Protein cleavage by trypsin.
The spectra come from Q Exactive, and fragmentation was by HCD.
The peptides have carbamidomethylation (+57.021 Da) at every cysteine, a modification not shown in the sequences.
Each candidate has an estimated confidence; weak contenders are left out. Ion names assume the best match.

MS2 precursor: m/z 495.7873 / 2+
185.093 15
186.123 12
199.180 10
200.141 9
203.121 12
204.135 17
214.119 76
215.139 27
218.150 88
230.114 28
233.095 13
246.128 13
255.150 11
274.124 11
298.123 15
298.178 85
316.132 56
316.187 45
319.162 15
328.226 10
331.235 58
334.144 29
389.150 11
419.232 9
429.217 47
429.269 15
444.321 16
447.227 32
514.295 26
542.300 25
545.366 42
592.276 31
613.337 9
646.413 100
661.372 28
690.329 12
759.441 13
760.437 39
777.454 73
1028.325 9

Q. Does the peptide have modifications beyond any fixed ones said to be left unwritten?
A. Modifications to report: none.

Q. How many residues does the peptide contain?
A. The peptide is 10 residues long.

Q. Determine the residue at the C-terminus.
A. Lysine (K)

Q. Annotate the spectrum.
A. a(3) at 186.123; y(2)-H2O at 200.141; b(3) at 214.119; internal TL at 215.139; y(2) at 218.150; internal MT at 233.095; internal TTL-H2O at 298.178; internal MTT-H2O at 316.132; internal TTL at 316.187; internal TLI at 328.226; y(3) at 331.235; internal MTT at 334.144; internal TTLI at 429.269; y(4) at 444.321; internal MTTL at 447.227; y(5) at 545.366; y(6) at 646.413; y(7)-H2O at 759.441; y(7) at 777.454

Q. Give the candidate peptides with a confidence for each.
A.
- GGVMTTLIAK	99%

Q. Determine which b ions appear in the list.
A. b3.

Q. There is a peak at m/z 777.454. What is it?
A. m/z 777.454 is identified as y(7), representing the last 7 residues (MTTLIAK), charge 1+.

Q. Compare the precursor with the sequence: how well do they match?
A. m/z (calc) = 495.7863; error = +2.1 ppm.